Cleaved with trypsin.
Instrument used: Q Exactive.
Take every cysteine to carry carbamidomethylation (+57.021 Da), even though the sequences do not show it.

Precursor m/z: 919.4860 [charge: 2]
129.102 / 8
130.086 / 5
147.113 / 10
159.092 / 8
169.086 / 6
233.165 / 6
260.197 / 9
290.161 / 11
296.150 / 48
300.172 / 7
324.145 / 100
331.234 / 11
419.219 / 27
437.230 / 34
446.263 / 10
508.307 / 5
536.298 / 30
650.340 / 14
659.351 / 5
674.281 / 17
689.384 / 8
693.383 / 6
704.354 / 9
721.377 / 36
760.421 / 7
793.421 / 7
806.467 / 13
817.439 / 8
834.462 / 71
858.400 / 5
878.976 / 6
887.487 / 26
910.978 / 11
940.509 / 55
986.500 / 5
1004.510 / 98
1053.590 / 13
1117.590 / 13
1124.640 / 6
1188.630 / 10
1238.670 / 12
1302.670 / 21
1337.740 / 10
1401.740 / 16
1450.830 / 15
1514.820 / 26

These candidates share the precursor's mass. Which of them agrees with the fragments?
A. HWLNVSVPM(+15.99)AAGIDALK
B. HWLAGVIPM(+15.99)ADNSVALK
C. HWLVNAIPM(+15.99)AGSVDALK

C, HWLVNAIPM(+15.99)AGSVDALK. The matched b and y ions number 10 for A, 8 for B and 18 for C.

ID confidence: 99%
Peak assignments: {"129.102": "y1-H2O", "130.086": "y1-NH3", "147.113": "y1", "159.092": "immonium W", "260.197": "y2", "296.150": "a2", "300.172": "internal-WL", "324.145": "b2", "331.234": "y3", "419.219": "b3-H2O", "437.230": "b3", "446.263": "y4", "508.307": "a4", "536.298": "b4", "650.340": "b5", "689.384": "y7", "693.383": "a6", "704.354": "b6-NH3", "721.377": "b6", "760.421": "y8", "806.467": "a7", "817.439": "b7-NH3", "834.462": "b7", "887.487": "p-CH4SO 2+", "910.978": "p-NH3 2+", "940.509": "y10-CH4SO", "986.500": "y10-H2O", "1004.510": "y10", "1053.590": "y11-CH4SO", "1117.590": "y11", "1188.630": "y12", "1238.670": "y13-CH4SO", "1302.670": "y13", "1337.740": "y14-CH4SO", "1401.740": "y14", "1450.830": "y15-CH4SO", "1514.820": "y15"}